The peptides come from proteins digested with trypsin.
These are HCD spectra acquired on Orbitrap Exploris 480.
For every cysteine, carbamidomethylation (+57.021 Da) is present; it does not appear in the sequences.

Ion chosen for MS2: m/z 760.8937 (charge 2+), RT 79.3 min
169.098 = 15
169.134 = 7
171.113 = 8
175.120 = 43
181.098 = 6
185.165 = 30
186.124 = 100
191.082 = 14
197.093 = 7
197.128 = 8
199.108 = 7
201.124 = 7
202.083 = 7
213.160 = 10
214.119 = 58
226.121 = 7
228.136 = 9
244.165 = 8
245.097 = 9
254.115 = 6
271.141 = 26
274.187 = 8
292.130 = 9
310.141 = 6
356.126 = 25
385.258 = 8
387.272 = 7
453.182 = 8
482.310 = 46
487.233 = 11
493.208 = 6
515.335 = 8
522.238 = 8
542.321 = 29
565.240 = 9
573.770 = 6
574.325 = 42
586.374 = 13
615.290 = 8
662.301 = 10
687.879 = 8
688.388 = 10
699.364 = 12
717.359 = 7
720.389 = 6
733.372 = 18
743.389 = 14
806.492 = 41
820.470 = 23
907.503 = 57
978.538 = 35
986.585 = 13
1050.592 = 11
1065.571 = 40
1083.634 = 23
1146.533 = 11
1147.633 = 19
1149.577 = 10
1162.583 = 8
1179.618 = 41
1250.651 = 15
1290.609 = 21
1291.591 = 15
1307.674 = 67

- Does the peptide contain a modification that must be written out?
  None.

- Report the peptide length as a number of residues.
  It has 15 residues.

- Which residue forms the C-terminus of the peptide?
  R (arginine).

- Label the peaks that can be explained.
  175.120 is y1 | 185.165 is internal-LV-CO | 186.124 is a2 | 197.093 is b2-NH3 | 202.083 is internal-NS | 213.160 is internal-LV | 214.119 is b2 | 228.136 is internal-VGA | 254.115 is b3-NH3 | 271.141 is b3 | 274.187 is y2 | 387.272 is y3 | 515.335 is y4 | 586.374 is y5 | 820.470 is y7 | 907.503 is y8 | 978.538 is y9 | 1065.571 is y10 | 1162.583 is y11-NH3 | 1179.618 is y11 | 1250.651 is y12 | 1307.674 is y13

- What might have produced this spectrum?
  #1 NVGANSASSFAQLVR (near certain)

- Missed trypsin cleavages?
  Missed sites: 0.

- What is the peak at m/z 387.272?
  m/z 387.272 is labelled y3, which refers to the last 3 residues (LVR), charge 1+.